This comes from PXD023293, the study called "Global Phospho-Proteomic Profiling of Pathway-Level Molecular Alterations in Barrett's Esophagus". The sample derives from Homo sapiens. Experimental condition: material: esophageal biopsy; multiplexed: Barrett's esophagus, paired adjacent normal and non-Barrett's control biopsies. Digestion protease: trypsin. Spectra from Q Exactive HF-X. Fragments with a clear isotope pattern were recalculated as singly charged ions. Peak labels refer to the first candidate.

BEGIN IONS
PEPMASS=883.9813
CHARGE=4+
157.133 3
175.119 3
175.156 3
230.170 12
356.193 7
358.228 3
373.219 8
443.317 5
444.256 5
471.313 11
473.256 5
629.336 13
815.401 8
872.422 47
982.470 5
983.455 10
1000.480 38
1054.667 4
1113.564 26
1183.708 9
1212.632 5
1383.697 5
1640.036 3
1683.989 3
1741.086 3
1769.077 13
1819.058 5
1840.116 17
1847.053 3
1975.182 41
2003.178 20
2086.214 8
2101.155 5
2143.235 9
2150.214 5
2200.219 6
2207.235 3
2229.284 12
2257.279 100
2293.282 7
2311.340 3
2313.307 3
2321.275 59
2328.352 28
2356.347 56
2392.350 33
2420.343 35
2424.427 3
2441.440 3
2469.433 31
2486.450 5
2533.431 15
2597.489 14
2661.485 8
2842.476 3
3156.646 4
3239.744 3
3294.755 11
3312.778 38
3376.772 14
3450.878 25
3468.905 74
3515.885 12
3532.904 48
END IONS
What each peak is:
m/z 175.119: y1+ +R
m/z 373.219: y3+ +PT
m/z 444.256: y4+ +A
m/z 629.336: y6+ +GQ
m/z 815.401: y8+ +GE
m/z 872.422: y9+ +G
m/z 1000.480: y10+ +Q
m/z 1113.564: y11+ +L
m/z 1212.632: y12+ +V
m/z 1383.697: y14+ +GN
m/z 358.228: b2+ +[+229.1629]-AG
m/z 471.313: b3+ +I
m/z 1054.667: b6+ +PK[+229.1629]E
m/z 1183.708: b7+ +E
m/z 1640.036: b9+ +VK[+229.1629]
m/z 1769.077: b10+ +E
m/z 1840.116: b11+ +A
m/z 2003.178: b12+ +Y
m/z 2150.214: b13+ +M[+15.9949]
m/z 2207.235: b14+ +G
m/z 2321.275: b15+ +N
m/z 2420.343: b16+ +V
m/z 2533.431: b17+ +L
m/z 2661.485: b18+ +Q
m/z 356.193: y3-NH3+
m/z 982.470: y10-H2O+
m/z 983.455: y10-NH3+
m/z 2086.214: b13-CH4SO+
m/z 2143.235: b14-CH4SO+
m/z 2257.279: b15-CH4SO+
m/z 2356.347: b16-CH4SO+
m/z 2469.433: b17-CH4SO+
m/z 2597.489: b18-CH4SO+
m/z 3239.744: b25-H2O+
m/z 443.317: a3+
m/z 1741.086: a10+
m/z 1975.182: a12+
m/z 2293.282: a15+
m/z 2392.350: a16+
m/z 3532.904: prec+
m/z 230.170: cleaved tag
Suggested sequence: [+229.1629]-AGIPK[+229.1629]EEVK[+229.1629]EAYM[+15.9949]GNVLQGGEGQAPTR (prob. 99%)
Modifications: a TMT 6/10/11-plex tag on the N-terminus, a TMT 6/10/11-plex tag on K5, a TMT 6/10/11-plex tag on K9 and oxidation on M13; Chemical formula: C145[13C]12H257N38[15N]3O48S; Monoisotopic mass: 3531.8964 Da; Backbone bonds with an ion: 19 of 26; Source protein: Acetyl-CoA acetyltransferase, mitochondrial (ACAT1, P24752); Species: Homo sapiens